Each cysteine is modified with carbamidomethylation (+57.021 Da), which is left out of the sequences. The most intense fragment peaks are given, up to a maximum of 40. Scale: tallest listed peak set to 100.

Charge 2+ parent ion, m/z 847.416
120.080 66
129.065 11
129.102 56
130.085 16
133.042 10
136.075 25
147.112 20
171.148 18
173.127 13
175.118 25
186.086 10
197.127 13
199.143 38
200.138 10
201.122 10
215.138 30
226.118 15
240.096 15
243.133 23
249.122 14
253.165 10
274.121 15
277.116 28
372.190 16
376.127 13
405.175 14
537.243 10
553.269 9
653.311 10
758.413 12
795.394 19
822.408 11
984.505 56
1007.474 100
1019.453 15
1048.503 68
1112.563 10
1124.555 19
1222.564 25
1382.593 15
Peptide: VVLCSQPDLESGFSR
Confidence: 0.99
Theoretical neutral mass: 1692.8141 Da; Cleavages seen: 7 of 14; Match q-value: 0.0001; Protein: Cleavage and polyadenylation specificity factor subunit 2 (CPSF2, A0A671TW40); Location: 325-339; Protein's organism: Sparus aurata; Measured neutral mass: 1692.817 Da; Residues whose order the peaks leave open: S5-Q6, P7-D8, L9-E10, S11-S14
Fragment matches:
120.080 66 imm. F
129.065 11 unassigned
129.102 56 unassigned
130.085 16 unassigned
133.042 10 imm. C(cam)
136.075 25 unassigned
147.112 20 unassigned
171.148 18 a2
173.127 13 unassigned
175.118 25 y1
186.086 10 unassigned
197.127 13 unassigned
199.143 38 b2
200.138 10 unassigned
201.122 10 unassigned
215.138 30 unassigned
226.118 15 unassigned
240.096 15 unassigned
243.133 23 unassigned
249.122 14 unassigned
253.165 10 unassigned
274.121 15 unassigned
277.116 28 unassigned
372.190 16 unassigned
376.127 13 internal-CSQ
405.175 14 unassigned
537.243 10 unassigned
553.269 9 y5
653.311 10 unassigned
758.413 12 unassigned
795.394 19 y7
822.408 11 unassigned
984.505 56 unassigned
1007.474 100 y9
1019.453 15 unassigned
1048.503 68 unassigned
1112.563 10 unassigned
1124.555 19 unassigned
1222.564 25 y11
1382.593 15 y12

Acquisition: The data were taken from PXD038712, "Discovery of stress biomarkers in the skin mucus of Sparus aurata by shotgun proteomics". The sample material stems from Sparus aurata. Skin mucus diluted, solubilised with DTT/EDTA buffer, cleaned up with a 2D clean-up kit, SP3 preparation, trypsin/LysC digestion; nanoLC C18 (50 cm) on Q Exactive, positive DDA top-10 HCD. Digestion: trypsin. The instrument used was Q Exactive.